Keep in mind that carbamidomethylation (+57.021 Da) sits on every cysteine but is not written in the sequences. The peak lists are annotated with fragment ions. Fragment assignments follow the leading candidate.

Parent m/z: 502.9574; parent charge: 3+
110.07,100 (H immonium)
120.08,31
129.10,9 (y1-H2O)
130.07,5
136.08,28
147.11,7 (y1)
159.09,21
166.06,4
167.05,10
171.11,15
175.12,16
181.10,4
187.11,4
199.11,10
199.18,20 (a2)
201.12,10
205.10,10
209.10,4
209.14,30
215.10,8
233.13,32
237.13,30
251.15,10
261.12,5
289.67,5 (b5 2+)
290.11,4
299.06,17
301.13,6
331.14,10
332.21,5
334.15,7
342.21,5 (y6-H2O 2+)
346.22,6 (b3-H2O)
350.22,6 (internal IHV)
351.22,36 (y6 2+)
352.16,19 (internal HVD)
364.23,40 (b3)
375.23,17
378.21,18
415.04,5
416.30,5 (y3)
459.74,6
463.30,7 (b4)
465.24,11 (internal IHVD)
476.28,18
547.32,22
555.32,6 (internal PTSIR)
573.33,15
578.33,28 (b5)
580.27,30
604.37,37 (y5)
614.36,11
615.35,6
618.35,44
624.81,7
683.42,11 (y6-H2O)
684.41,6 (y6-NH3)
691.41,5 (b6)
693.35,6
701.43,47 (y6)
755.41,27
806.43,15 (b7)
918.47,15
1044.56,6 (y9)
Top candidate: IIHVDIDPTSIRK - high
Mass error: -4.1 ppm
Share of listed intensity explained: 43%
Species: Nitrospira moscoviensis
Residues whose order the peaks leave open: I1-H3, T9-S10, I11-R12

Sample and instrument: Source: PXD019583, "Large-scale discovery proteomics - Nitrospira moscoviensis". Species of origin: Nitrospira moscoviensis. Experimental condition: run type: fraction series; strain: M-1; genome: NZ_CP011801.1; material: cells; medium: NOB mineral salts medium with nitrite; setting: membrane bioreactor, steady state; extract: soluble protein fraction, high pH reversed-phase fractionated; fraction: high pH fraction 6. enzyme=trypsin. Instrument | Q Exactive.